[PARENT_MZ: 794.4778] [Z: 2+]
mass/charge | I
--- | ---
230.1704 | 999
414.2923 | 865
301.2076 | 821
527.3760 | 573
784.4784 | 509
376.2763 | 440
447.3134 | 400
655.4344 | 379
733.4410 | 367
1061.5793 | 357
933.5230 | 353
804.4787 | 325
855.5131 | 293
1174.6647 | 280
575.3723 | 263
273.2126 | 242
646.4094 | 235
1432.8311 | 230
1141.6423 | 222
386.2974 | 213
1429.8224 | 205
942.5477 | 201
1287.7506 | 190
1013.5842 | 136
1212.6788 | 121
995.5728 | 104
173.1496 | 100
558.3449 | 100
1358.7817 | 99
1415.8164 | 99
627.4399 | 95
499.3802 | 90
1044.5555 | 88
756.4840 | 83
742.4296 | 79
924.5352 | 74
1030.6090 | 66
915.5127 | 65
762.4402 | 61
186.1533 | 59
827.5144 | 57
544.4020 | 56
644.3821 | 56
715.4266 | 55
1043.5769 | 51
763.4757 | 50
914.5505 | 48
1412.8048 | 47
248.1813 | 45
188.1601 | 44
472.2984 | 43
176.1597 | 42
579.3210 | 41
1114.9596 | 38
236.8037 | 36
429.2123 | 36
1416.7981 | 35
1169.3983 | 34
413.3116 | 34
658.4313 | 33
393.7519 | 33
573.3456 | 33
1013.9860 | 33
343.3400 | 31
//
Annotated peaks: intact tag 230.1704, a1 273.2126, b1 301.2076, y1 376.2763, a2 386.2974, b2 414.2923, y2 447.3134, a3 499.3802, b3 527.3760, y3-NH3 558.3449, y3 575.3723, y9-NH3++ 579.3210, a4 627.4399, y10++ 644.3821, y4 646.4094, b4 655.4344, y5-H2O 715.4266, y5 733.4410, a5 756.4840, b5 784.4784, y6 804.4787, a6 827.5144, b6 855.5131, a7 914.5505, y7-H2O 915.5127, b7-H2O 924.5352, y7 933.5230, b7 942.5477, b8-H2O 995.5728, b8 1013.5842, y8-H2O 1043.5769, y8-NH3 1044.5555, y8 1061.5793, b9 1141.6423, y9 1174.6647, b10 1212.6788, y10 1287.7506
Best match: [+229.1629]-ALLQEASAQAK[+229.1629]
Match probability: 99%
Alternatives: n/a
Formula: C64[13C]8H124N16[15N]2O21 | Monoisotopic mass: 1586.9398 Da | Share of listed intensity explained: 85% | Cleavages seen: 10 of 10 | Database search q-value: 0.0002 | Measured neutral mass: 1586.941 Da | Stretches of unproven order: none

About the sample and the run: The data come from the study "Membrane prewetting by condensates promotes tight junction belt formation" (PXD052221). Derived from Canis lupus familiaris. The sample: strain: MDCK-II. Peptides were produced with trypsin as the protease. The spectra were recorded on Orbitrap Fusion Lumos.